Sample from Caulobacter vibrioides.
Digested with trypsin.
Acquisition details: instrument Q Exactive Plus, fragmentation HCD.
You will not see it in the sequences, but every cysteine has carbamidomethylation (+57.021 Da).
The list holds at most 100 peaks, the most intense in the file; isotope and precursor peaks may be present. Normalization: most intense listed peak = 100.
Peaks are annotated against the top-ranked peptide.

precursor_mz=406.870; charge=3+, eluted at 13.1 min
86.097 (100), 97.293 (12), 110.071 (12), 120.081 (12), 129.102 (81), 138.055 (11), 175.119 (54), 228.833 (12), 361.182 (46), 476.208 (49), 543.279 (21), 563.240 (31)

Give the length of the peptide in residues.
Residues: 11.

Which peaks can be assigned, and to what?
y1 = 175.12, y3 = 361.18, y4 = 476.21, y5 = 563.24, b5 = 543.28, imm L/I = 86.10

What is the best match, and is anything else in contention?
LKGEDLSDADR 0.99

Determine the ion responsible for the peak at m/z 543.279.
The annotation at m/z 543.279 is b5, which stands for the first 5 residues (LKGED), charge 1+.

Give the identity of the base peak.
That peak, m/z 86.097, is imm L/I: the immonium ion of leucine or isoleucine.

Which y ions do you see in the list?
y1, y3, y4 and y5.